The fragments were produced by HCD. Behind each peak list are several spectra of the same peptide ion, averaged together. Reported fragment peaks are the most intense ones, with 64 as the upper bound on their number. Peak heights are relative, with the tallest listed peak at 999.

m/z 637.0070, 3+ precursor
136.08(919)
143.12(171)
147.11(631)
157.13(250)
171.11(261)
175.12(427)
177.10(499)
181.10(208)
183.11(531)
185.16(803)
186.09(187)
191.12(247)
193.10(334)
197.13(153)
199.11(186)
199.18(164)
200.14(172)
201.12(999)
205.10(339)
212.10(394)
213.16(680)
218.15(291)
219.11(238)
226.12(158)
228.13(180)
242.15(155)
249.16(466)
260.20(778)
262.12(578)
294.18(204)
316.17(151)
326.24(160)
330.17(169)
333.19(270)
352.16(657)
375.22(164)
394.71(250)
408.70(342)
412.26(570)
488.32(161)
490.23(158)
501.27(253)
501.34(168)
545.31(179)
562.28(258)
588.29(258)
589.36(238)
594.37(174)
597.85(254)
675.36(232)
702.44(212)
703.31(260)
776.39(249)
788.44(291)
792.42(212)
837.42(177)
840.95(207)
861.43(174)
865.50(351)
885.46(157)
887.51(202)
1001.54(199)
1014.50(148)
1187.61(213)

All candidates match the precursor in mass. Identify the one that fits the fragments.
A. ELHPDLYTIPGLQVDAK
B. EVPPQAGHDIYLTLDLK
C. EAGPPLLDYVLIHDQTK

Option: B; peptide: EVPPQAGHDIYLTLDLK. b and y ions matched to peaks: 3 for A, 9 for B and 1 for C.

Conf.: 99%
Fragment matches: {"136.08": "immonium Y", "147.11": "y1+", "201.12": "a2+", "260.20": "y2+", "294.18": "internal VPP", "330.17": "internal TLD", "375.22": "y3+", "408.70": "b8++", "588.29": "internal PPQAGH", "589.36": "y5+", "702.44": "y6+", "792.42": "y14++", "840.95": "y15++", "865.50": "y7+"}